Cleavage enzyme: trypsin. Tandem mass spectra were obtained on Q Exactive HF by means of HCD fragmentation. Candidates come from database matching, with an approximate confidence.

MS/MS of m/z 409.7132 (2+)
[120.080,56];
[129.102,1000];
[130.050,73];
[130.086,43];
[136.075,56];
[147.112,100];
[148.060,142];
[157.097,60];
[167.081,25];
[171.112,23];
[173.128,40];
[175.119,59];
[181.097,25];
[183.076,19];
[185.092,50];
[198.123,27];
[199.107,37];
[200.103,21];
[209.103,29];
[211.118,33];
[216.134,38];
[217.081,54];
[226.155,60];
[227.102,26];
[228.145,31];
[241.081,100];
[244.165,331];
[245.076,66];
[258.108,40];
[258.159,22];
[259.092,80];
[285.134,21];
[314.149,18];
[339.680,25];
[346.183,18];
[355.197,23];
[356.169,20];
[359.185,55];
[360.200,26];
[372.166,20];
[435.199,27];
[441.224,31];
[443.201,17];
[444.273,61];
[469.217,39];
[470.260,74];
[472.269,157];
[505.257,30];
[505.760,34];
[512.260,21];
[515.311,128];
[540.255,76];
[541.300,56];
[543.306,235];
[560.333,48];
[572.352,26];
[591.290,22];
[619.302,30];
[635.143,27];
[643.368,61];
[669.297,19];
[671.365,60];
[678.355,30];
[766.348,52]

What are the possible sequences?
ARMLAQE
Estimated probability: 0.95

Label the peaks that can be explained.
130.050 [y(1)-H2O+], 148.060 [y(1)+], 211.118 [b(2)-NH3+], 228.145 [b(2)+], 258.108 [y(2)-H2O+], 259.092 [y(2)-NH3+], 359.185 [b(3)+], 444.273 [a(4)+], 472.269 [b(4)+], 515.311 [a(5)+], 543.306 [b(5)+], 643.368 [a(6)+], 671.365 [b(6)+]

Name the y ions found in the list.
y1.

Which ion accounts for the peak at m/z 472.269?
m/z 472.269 is labelled b(4)+, which refers to the first 4 residues (ARML), charge 1+.

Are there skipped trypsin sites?
1 missed, following R2.